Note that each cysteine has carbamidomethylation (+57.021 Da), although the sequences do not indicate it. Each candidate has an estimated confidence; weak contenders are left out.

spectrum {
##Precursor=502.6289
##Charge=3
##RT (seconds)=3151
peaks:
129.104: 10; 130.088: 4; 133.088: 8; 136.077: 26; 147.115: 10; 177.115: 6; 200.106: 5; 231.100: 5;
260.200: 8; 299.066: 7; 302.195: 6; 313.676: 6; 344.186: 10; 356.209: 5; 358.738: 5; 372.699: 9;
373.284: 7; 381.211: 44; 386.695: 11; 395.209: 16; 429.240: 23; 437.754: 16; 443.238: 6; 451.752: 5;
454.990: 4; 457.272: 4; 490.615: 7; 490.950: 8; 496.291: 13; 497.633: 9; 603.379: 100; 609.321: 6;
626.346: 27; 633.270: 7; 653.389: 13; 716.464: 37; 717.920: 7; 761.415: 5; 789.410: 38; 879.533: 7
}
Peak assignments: {"147.12": "y1", "260.20": "y2", "603.38": "y5", "302.20": "y5^2+", "716.46": "y6", "358.74": "y6^2+", "879.53": "y7", "129.10": "y1-18", "130.09": "y1-17", "344.19": "int. LET", "457.27": "int. LLET", "136.08": "imm(Y)"}
Match: (+43.01)-RKKGNYLLETIK (confidence 75%)

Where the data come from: The sample was taken from Homo sapiens. Proteins were proteolysed with trypsin. Fragmented using HCD.